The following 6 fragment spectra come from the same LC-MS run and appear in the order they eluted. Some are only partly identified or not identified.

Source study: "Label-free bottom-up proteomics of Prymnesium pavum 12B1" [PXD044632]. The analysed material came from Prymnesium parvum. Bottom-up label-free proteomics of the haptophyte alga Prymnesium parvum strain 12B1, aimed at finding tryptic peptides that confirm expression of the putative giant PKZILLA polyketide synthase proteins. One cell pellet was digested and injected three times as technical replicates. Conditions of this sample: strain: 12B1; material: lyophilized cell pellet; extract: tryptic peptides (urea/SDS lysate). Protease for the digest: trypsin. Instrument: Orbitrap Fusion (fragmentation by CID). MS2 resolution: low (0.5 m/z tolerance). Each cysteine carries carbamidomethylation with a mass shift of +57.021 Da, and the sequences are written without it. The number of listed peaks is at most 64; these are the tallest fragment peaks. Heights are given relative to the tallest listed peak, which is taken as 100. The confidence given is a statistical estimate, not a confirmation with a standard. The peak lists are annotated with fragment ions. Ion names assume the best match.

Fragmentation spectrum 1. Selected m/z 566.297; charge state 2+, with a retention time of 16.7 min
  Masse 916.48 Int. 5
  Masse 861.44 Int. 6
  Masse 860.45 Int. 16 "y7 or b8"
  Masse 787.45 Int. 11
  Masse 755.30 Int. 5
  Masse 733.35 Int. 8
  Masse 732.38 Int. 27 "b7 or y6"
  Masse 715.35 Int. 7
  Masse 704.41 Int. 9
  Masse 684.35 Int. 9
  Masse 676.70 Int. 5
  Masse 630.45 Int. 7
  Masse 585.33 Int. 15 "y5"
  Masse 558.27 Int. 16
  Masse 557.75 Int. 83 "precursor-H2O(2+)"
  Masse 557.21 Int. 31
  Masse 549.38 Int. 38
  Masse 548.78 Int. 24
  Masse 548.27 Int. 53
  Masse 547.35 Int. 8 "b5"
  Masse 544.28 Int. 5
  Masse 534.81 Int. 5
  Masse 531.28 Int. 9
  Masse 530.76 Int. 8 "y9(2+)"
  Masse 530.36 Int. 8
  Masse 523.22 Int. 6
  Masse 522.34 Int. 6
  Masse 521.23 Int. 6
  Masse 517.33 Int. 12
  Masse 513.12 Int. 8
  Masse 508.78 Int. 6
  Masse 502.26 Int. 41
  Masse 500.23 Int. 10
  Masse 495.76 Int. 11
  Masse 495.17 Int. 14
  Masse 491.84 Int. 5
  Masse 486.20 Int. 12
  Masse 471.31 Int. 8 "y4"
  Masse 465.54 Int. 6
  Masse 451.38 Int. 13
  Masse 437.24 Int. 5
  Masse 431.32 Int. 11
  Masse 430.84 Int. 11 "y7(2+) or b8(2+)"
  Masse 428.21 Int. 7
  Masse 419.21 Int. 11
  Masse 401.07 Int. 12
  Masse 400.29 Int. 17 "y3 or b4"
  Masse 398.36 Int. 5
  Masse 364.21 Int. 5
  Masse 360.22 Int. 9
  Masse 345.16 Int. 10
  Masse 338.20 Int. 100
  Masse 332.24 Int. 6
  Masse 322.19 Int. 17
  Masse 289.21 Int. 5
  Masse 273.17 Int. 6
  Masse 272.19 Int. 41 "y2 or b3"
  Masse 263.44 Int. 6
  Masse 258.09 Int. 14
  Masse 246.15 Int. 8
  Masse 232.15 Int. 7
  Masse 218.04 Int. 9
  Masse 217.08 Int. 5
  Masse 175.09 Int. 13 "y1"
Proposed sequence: AAEQFNAKPR (99%)
Measured neutral mass: 1130.579 Da

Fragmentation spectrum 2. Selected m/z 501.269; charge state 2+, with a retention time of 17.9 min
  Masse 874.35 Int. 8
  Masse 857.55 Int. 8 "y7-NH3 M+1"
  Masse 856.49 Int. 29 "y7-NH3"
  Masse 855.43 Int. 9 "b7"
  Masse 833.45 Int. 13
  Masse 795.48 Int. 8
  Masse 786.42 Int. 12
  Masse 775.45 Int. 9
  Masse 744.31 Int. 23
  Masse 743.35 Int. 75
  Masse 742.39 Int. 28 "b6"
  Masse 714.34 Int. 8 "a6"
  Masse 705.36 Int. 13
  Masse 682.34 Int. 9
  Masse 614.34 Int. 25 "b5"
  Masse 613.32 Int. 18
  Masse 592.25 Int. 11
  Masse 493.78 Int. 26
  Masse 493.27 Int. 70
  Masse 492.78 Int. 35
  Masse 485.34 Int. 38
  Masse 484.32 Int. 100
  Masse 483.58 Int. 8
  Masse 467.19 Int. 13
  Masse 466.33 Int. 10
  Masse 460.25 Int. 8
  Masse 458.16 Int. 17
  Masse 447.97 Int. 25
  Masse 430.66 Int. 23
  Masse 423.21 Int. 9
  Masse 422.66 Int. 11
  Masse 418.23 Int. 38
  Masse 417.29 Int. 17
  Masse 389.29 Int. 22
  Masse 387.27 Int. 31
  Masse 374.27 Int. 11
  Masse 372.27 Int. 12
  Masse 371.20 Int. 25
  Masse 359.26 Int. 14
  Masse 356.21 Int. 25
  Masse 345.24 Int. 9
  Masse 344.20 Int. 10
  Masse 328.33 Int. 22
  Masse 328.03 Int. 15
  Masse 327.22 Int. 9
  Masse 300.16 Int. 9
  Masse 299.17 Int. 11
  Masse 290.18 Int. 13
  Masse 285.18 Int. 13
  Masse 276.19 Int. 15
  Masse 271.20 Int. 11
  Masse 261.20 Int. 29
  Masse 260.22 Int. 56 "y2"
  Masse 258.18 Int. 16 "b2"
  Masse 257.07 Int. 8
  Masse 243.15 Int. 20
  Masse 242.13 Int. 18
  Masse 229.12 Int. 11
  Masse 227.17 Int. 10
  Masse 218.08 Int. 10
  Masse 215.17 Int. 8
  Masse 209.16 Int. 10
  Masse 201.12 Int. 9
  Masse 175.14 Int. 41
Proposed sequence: QERAEQIK (30%); or QRQEAELK (5%); or anything else (65%)
More than one sequence is compatible with the scan.
Measured neutral mass: 1000.523 Da

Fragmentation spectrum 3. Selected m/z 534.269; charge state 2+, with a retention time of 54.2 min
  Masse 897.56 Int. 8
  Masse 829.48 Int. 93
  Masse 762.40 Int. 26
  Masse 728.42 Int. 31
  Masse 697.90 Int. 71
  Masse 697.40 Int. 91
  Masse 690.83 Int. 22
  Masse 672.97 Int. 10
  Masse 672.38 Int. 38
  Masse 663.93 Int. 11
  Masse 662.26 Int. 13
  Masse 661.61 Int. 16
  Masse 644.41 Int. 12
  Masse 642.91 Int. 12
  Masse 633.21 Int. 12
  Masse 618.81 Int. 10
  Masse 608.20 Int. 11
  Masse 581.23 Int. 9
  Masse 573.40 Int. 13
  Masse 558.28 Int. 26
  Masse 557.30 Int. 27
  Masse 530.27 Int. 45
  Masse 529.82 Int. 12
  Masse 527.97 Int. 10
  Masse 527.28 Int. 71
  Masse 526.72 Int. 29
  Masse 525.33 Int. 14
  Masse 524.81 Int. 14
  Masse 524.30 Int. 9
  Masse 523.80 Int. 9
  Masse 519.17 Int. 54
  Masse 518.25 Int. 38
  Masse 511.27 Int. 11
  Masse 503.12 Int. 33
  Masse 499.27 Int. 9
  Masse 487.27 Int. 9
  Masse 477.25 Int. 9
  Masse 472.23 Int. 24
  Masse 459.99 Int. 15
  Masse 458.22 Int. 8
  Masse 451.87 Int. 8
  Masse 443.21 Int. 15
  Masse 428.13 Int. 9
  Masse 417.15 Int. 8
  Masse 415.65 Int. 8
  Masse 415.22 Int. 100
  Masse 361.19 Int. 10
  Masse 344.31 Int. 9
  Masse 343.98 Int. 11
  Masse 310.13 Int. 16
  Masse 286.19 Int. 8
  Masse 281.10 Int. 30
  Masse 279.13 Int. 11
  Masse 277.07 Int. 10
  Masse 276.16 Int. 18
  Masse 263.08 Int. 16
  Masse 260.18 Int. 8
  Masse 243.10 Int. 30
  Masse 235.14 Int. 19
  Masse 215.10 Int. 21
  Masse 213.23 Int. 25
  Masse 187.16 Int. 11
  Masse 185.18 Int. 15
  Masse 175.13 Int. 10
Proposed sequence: unassigned
Measured neutral mass: 1066.523 Da

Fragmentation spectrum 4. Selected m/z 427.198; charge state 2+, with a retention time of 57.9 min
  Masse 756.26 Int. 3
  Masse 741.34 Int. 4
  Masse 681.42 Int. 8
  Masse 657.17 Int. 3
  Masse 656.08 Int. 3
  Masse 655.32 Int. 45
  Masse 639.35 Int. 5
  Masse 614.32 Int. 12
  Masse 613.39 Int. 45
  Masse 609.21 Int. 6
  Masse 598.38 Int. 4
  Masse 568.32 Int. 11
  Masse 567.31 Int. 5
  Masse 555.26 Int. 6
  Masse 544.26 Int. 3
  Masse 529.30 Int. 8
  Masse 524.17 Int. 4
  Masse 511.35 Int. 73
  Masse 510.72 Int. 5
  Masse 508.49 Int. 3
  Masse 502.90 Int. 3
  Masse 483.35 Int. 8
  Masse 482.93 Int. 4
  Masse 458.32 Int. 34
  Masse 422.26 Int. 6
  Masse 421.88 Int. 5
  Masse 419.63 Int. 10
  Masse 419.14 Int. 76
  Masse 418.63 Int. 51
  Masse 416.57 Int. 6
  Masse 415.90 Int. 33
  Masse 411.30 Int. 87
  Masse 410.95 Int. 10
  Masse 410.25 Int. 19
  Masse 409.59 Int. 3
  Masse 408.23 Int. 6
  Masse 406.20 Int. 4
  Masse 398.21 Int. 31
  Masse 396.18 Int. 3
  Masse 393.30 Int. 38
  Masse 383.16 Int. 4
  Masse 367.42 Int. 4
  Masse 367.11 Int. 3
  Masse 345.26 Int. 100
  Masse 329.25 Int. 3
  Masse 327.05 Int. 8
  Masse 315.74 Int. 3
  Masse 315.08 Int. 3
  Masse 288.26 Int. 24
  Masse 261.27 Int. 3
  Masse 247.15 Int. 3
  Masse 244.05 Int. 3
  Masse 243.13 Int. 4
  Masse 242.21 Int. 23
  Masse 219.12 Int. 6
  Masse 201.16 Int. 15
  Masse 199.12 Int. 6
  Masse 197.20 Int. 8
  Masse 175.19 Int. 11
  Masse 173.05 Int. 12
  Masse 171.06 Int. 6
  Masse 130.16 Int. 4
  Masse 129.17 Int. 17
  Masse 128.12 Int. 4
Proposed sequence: no peptide assigned
Measured neutral mass: 852.381 Da

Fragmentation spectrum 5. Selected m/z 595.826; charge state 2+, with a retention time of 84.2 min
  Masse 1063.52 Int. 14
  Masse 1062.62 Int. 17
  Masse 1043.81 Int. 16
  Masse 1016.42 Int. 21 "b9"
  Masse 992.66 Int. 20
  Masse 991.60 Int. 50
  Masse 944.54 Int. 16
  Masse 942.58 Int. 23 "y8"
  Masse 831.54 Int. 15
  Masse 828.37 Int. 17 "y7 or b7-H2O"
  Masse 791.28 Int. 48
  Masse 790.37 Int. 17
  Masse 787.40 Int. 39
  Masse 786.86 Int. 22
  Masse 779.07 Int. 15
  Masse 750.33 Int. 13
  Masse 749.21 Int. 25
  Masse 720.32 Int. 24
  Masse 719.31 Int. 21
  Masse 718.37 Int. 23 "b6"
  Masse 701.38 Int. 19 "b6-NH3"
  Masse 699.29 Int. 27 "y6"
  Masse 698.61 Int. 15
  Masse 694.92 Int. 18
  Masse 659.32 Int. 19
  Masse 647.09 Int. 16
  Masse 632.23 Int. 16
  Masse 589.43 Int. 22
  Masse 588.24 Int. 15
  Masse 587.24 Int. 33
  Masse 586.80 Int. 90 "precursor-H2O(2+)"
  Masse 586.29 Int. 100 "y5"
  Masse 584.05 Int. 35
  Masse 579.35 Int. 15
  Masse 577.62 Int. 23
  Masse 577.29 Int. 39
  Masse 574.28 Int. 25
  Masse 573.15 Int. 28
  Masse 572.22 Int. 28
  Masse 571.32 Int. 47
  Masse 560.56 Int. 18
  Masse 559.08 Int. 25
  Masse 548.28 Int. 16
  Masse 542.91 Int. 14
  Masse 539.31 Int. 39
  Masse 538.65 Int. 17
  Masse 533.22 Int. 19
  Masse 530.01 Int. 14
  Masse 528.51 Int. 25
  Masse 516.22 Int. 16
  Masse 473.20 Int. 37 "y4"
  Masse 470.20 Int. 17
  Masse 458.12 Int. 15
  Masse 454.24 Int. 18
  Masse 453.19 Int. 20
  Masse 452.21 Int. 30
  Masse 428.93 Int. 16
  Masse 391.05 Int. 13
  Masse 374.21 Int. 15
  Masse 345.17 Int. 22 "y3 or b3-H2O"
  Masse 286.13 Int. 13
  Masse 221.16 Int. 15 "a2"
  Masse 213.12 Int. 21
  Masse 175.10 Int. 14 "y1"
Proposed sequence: FTNELLQGIR (98%)
Measured neutral mass: 1189.637 Da

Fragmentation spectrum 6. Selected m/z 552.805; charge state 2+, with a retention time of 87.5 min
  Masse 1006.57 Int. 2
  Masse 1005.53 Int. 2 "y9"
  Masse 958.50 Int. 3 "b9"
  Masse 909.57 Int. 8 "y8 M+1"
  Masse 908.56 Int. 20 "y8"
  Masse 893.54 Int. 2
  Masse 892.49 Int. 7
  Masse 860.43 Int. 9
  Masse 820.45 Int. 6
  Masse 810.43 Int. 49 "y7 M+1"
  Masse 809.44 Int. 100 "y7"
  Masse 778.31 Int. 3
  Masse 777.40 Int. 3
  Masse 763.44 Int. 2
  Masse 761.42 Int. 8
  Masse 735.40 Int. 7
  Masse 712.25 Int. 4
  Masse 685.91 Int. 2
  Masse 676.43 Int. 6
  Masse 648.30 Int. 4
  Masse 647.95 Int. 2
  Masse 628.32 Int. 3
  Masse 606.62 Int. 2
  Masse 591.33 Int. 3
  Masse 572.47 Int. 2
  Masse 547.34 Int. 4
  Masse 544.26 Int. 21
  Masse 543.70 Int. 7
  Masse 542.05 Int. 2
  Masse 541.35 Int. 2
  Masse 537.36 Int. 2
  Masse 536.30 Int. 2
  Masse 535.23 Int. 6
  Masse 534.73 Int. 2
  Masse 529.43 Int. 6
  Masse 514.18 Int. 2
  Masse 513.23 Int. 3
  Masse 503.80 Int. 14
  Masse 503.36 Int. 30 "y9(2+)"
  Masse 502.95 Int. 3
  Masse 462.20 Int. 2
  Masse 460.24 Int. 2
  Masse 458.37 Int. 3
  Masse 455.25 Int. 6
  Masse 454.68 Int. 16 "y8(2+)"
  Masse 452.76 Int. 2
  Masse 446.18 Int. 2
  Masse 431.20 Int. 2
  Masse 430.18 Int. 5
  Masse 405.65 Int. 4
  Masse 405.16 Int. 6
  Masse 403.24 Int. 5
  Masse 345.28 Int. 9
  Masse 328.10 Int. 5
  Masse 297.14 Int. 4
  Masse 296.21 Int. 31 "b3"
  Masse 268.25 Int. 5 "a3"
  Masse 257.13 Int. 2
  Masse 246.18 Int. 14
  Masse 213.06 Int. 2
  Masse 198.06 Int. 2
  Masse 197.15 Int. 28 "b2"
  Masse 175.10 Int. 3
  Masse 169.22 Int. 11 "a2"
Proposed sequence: VPVPAAFFEK (90%)
Measured neutral mass: 1103.595 Da